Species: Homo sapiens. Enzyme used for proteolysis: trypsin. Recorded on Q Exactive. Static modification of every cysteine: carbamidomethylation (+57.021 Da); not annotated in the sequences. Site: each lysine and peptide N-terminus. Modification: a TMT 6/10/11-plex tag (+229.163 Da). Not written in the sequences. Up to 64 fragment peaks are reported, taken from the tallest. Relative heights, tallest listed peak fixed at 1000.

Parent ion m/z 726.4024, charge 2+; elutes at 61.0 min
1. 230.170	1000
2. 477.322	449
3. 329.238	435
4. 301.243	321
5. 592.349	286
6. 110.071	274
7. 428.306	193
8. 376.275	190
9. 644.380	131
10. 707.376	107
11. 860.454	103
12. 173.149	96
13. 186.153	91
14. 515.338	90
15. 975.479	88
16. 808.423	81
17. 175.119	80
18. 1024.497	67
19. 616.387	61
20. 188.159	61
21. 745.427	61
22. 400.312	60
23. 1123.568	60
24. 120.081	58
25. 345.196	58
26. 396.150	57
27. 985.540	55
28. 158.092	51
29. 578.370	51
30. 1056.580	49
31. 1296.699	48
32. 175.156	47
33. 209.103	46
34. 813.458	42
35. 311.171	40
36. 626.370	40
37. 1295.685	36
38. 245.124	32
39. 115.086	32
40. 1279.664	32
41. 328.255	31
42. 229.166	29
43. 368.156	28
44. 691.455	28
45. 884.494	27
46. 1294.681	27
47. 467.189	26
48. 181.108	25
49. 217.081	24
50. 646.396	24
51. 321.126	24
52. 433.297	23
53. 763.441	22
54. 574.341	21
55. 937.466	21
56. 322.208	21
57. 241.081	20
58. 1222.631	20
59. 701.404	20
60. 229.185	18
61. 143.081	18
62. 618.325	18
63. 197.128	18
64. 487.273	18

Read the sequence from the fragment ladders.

The neutral mass is 1450.790 Da for the 2+ precursor at m/z 726.4024.

y series, C-terminal residue first, counted from water plus a proton (19.018):
y1 376.275: +357.257 = K(+229.16)
y2 477.322: +101.047 = T
y3 592.349: +115.027 = D
y4 707.376: +115.027 = tentatively D
y5 808.423: +101.047 = T
y6 937.466: +129.043 = E
y7 1024.497: +87.031 = S
y8 1123.568: +99.071 = V
End of the y ladder to MH+: 328.23 = V with the terminal +229.16

The b series is read from the N-terminus and starts from a proton (1.007):
b1 329.238: +328.231 = V with the terminal +229.16
b2 428.306: +99.068 = V
b3 515.338: +87.032 = S
b4 644.380: +129.042 = E
b5 745.427: +101.047 = T
b6 860.454: +115.027 = tentatively D
b7 975.479: +115.025 = D
From the last b ion up to MH+ less water: 458.31 = possibly K(+229.16) + T (order not shown)

The steps fix VVSET[gap 115.027]DTK, where a mass stands for residues that they leave open.

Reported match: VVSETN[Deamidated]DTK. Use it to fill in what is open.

The gap of 115.027 is N[Deamidated], calculated 115.027.
Its calculated mass is 1450.792 Da, and the precursor gives 1450.790.

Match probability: 99%
Explained peaks: {"int(SE)": 217.08, "intact tag": 230.17, "a1": 301.24, "b1": 329.24, "y1": 376.28, "a2": 400.31, "b2": 428.31, "y2": 477.32, "b3": 515.34, "y3-H2O": 574.34, "y3": 592.35, "a4": 616.39, "b4-H2O": 626.37, "b4": 644.38, "y4": 707.38, "b5": 745.43, "y5": 808.42, "b6": 860.45, "y6": 937.47, "b7": 975.48, "y7": 1024.50, "y8": 1123.57}